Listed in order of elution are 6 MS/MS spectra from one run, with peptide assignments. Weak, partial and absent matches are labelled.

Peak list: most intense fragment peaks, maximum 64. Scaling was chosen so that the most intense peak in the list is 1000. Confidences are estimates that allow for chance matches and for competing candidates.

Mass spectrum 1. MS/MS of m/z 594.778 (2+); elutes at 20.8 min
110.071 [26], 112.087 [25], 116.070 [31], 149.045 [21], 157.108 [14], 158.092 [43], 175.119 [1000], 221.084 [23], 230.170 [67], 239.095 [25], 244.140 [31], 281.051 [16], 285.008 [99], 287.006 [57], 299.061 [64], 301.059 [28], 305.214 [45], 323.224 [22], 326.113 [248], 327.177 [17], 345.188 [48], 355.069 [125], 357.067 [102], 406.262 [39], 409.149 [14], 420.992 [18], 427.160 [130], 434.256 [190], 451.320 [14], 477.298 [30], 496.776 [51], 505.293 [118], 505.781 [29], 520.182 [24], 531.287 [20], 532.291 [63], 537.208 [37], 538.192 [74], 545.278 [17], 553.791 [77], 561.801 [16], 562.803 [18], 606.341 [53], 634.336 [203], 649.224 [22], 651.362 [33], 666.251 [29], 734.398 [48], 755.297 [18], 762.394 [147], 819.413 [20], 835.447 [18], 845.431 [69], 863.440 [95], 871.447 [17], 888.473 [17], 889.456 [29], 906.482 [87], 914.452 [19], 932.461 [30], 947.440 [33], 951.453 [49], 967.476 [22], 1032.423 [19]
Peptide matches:
  [+304.2071]-EAEQTC[+47.9847]R [fairly high]
Backbone bonds with an ion: 6 of 6 | Protein match: Nuclear mitotic apparatus protein 1 (Numa1, E9Q7G0) | Organism: Mus musculus | Neutral mass: 1187.541 Da | Stretches of unproven order: none
Explained peaks: 175.119 is y1; 326.113 is y2; 634.336 is b3; 434.256 is b1; 762.394 is b4; 427.160 is y3; 505.293 is b2; 863.440 is b5; 538.192 is y4-NH3; 845.431 is b5-H2O; 606.341 is a3; 734.398 is a4; 305.214 is whole tag; 158.092 is y1-NH3; 406.262 is a1; 537.208 is y4-H2O; 477.298 is a2; 666.251 is y5-H2O; 112.087 is immonium R-NH3; 835.447 is a5; 755.297 is y6; 157.108 is y1-H2O; 409.149 is y3-H2O

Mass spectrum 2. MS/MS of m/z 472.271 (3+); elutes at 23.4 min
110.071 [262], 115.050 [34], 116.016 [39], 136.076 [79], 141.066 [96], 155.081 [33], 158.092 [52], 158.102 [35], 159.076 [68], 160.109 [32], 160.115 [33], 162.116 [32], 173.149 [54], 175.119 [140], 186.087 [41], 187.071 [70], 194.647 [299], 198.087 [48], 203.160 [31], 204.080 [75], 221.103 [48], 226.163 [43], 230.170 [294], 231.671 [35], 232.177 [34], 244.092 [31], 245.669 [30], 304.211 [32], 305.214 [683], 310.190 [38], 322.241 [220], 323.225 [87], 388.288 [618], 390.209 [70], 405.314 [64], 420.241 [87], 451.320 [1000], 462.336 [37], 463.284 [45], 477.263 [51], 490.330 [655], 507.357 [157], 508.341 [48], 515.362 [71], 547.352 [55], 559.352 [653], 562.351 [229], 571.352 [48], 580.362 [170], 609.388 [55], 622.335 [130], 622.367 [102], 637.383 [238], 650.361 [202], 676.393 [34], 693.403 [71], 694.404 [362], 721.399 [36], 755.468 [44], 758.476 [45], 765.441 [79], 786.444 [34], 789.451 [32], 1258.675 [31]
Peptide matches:
  K[+304.2071]GC[+57.0215]AGGEK[+304.2071] [fairly high]
  [+304.2071]-KGC[+57.0215]AGGEK[+304.2071] [very low]
Too few site-determining ions to place the modification firmly.
Backbone bonds with an ion: 6 of 7 | Neutral mass: 1413.791 Da | Stretches of unproven order: K1-G2
Explained peaks (first sequence): 451.320 is y1; 305.214 is whole tag; 490.330 is b2; 694.404 is y4; 637.383 is y3; 562.351 is y2-H2O; 650.361 is b3; 580.362 is y2; 622.367 is a3; 765.441 is y5; 693.403 is a4; 405.314 is a1; 226.163 is y1 2+; 186.087 is internal AGG; 310.190 is y3-H2O 2+; 462.336 is a2; 721.399 is b4; 676.393 is y4-H2O; 244.092 is internal GGE; 245.669 is b2 2+

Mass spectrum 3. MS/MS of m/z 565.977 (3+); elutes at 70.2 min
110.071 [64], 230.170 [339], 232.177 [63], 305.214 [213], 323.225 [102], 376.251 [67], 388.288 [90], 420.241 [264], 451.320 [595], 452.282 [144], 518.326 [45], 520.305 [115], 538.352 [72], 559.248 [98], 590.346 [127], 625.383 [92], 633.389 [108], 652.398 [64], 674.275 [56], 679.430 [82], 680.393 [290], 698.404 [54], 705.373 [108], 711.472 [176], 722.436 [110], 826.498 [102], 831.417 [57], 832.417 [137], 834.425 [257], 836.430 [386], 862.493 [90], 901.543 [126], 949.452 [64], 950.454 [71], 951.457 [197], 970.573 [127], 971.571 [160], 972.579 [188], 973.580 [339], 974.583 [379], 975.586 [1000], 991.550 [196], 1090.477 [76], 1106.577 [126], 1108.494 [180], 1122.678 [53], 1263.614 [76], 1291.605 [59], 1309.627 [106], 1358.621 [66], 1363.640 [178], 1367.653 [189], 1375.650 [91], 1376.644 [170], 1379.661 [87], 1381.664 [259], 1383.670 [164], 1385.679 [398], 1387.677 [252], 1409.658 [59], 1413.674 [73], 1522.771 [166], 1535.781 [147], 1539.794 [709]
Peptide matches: no peptide assigned
Neutral mass: 1694.909 Da

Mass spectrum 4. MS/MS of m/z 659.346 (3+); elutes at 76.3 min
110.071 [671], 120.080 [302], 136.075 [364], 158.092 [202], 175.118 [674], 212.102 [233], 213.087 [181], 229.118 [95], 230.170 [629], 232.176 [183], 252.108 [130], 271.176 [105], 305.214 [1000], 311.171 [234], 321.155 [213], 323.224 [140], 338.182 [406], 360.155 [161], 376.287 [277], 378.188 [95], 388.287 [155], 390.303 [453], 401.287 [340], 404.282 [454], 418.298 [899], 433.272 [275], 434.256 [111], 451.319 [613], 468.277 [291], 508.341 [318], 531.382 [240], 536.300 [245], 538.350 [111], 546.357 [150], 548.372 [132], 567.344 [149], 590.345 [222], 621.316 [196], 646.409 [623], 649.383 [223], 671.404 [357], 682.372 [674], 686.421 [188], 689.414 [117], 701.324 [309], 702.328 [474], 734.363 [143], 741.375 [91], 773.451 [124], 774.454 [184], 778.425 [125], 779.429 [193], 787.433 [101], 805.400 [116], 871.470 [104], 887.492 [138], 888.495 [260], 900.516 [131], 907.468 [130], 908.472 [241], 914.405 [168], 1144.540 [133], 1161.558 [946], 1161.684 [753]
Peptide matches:
  [+304.2071]-YVDPGN[+0.9840]HNSGIDLLR isolated at M+1 [fairly high]
Backbone bonds with an ion: 9 of 14 | Protein match: Claudin domain-containing protein 1 (Cldnd1, Q9CQX5) | Organism: Mus musculus | Neutral mass: 1975.016 Da (M+1 peak) | Stretches of unproven order: G5-H7, G10-D12
Explained peaks: 305.214 is whole tag; 175.118 is y1; 682.372 is b3; 110.071 is immonium H; 136.075 is immonium Y; 401.287 is y3; 468.277 is b1; 888.495 is y8 13C; 158.092 is y1-NH3; 779.429 is b4; 686.421 is y6; 774.454 is y7 13C; 567.344 is b2; 887.492 is y8; 773.451 is y7; 271.176 is y2-NH3

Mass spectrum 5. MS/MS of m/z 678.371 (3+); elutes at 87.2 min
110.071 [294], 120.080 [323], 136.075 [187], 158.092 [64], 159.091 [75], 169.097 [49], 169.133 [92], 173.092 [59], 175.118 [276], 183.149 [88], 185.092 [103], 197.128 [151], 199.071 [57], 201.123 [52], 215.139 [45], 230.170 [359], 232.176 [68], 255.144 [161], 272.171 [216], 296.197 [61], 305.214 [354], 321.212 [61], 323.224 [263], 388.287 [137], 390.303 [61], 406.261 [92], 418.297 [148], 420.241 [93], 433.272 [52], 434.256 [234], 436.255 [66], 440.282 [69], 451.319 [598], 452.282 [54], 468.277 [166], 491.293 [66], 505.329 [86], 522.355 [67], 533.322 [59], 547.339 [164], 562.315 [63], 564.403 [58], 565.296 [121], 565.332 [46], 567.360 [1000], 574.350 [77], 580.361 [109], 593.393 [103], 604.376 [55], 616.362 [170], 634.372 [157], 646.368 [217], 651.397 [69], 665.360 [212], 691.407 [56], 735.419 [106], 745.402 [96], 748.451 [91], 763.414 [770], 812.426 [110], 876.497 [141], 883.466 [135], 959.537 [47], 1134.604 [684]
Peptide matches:
  [+304.2071]-ELSEITTAEADPVVPR isolated at M+2 [high]
Backbone bonds with an ion: 8 of 15 | Protein match: Hamartin (Tsc1, Q9EP53) | Organism: Mus musculus | Neutral mass: 2032.091 Da (M+2 peak) | Stretches of unproven order: T6-D11, P12-V14
Explained peaks: 567.360 is y5; 763.414 is b4; 305.214 is whole tag; 175.118 is y1; 434.256 is b1; 272.171 is y2; 665.360 is y6-NH3; 616.362 is b3-H2O; 547.339 is b2; 255.144 is y2-NH3; 634.372 is b3; 876.497 is b5; 735.419 is y7-H2O; 745.402 is b4-H2O; 406.261 is a1; 158.092 is y1-NH3; 296.197 is internal PVV; 959.537 is b6-H2O

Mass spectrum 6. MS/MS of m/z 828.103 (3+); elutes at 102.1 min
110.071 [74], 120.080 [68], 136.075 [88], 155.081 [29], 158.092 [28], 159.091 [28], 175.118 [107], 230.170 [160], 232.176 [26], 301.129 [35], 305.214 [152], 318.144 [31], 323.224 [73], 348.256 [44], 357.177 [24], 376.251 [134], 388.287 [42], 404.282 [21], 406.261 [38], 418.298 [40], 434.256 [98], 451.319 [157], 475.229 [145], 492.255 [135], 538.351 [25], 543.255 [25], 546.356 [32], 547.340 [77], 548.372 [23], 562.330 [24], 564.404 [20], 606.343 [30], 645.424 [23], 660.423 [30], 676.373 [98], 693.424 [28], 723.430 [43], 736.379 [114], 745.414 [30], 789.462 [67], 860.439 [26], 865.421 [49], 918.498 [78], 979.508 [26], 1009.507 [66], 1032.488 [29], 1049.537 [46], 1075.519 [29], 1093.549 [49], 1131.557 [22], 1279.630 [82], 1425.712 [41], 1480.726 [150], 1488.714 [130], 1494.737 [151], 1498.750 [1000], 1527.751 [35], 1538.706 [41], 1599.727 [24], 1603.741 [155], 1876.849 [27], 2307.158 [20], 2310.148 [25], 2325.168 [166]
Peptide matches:
  [+304.2071]-ELLESNFTLVGDDGTNK[+304.2071], carrying a sodium ion in place of a proton (+21.982 Da) at an undetermined site [low]
Neutral mass: 2481.287 Da
Explained peaks: 451.319 is y1; 305.214 is whole tag; 434.256 is b1; 547.340 is b2; 120.080 is immonium F; 789.462 is b4; 723.430 is y4; 406.261 is a1; 660.423 is b3; 1032.488 is y7; 1131.557 is y8

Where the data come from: Organism(s): Mus musculus. The sample: material: chondrocytes; extract: total protein (unenriched); fraction: 01. Enzymatic digestion was performed using trypsin. Acquisition instrument: Orbitrap Fusion Lumos.